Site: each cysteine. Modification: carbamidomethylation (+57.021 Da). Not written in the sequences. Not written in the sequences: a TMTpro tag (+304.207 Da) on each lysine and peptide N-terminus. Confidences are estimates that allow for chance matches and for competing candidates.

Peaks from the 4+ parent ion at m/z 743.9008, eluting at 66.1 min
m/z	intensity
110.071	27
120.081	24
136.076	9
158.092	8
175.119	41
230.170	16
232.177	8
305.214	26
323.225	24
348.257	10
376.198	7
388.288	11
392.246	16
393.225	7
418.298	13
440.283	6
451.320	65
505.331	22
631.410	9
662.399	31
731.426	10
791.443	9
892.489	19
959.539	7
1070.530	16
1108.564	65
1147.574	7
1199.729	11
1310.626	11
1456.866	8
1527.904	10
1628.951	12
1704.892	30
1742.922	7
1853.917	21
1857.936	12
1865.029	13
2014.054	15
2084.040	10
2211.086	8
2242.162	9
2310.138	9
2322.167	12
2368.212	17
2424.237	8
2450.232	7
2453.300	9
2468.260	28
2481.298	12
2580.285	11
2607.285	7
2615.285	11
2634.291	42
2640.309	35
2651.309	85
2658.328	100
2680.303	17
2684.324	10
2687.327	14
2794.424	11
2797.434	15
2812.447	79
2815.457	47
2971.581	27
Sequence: SLPELDRDKSDSETEGLVFAR (0.99)
Calculated monoisotopic mass: 2971.5748 Da
Precursor error: -0.2 ppm
Share of listed intensity explained: 33%
Bonds covered: 15 of 20
Interpreted peaks:
- immonium F, 120.081
- y1-NH3, 158.092
- y1, 175.119
- whole tag, 305.214
- y3-NH3, 376.198
- b1, 392.246
- y3, 393.225
- b2, 505.331
- y6, 662.399
- b4, 731.426
- y7, 791.443
- y8, 892.489
- b6, 959.539
- y10, 1108.564
- y12, 1310.626
- y13, 1742.922
- y14, 1857.936
- b11, 1865.029
- y15, 2014.054
- y17, 2242.162
- b16, 2368.212
- y19-H2O, 2450.232
- a17, 2453.300
- y19, 2468.260
- b17, 2481.298

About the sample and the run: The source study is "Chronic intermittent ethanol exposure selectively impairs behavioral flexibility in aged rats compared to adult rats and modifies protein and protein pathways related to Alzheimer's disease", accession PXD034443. organism=Rattus norvegicus. The sample: material: hippocampus; time: aged (70 weeks old at start); tmt mix: ethanol gavage and water gavage rats; fraction: 22. Digest: trypsin. The instrument used was Q Exactive HF.